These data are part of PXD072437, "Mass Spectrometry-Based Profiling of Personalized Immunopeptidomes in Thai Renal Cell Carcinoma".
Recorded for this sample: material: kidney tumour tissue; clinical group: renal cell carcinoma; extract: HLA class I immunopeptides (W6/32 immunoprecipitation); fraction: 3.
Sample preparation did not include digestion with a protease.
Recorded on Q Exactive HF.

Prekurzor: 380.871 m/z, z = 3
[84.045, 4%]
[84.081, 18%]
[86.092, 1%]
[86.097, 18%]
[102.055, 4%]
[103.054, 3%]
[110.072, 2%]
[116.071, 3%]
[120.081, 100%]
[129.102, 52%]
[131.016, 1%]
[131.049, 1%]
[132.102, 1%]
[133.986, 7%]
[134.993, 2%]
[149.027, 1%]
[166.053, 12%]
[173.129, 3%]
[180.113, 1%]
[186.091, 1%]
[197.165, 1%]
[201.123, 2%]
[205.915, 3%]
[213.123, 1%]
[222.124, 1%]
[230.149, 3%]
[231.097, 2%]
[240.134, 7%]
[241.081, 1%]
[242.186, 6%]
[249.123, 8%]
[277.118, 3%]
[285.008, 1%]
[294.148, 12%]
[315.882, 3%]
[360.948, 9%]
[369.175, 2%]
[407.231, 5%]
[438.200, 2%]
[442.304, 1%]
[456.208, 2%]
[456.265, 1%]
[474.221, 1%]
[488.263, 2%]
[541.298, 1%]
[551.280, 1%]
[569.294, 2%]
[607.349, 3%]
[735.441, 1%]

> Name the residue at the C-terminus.
M (methionine).

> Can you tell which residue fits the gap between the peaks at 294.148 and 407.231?
The gap is 113.083, which matches leucine or isoleucine (L/I), residue mass 113.084.

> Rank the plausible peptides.
FEEKSIIKM(ox) [99%]

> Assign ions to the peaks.
y1 at 166.053, y2 at 294.148, y3 at 407.231, y5 at 607.349, y6 at 735.441, b2 at 277.118, y2-64 at 230.149, y8-18^2 at 488.263, a2 at 249.123, int(SI-28) at 173.129, int(SI) at 201.123, int(IK) at 242.186, int(KSII) at 442.304, int(EEKS) at 474.221, imm E-18 at 84.045, imm K-17 at 84.081, imm L/I at 86.097, imm E at 102.055, imm F at 120.081